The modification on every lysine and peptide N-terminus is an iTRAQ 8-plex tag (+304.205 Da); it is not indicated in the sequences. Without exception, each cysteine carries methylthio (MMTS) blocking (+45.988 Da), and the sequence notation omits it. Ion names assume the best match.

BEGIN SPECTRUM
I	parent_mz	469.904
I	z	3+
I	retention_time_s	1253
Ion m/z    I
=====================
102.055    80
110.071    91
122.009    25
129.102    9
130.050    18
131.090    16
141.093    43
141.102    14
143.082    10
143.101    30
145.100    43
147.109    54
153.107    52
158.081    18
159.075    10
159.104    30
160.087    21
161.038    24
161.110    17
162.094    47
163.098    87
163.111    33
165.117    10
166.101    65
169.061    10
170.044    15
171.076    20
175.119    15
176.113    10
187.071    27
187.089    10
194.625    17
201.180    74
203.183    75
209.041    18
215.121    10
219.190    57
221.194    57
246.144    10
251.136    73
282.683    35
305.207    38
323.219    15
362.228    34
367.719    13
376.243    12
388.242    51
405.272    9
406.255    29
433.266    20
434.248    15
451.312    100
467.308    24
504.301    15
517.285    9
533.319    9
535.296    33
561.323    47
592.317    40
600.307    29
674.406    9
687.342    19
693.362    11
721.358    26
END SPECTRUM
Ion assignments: 102.055 (imm(E)); 305.207 (intact tag); 406.255 (b1); 451.312 (y1); 517.285 (b2-H2O); 535.296 (b2); 592.317 (b3); 600.307 (y2); 687.342 (y3); 693.362 (a4); 721.358 (b4)
Proposed peptides:
1. TEGESCK, probability 90%
Share of listed intensity explained: 21% | Species: Bos taurus | Neutral mass: 1406.690 Da

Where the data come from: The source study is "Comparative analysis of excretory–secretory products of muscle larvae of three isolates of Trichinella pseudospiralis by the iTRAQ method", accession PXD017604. Species sampled: Trichinella pseudospiralis. The proteins had been digested by trypsin. Note that the instrument was Q Exactive.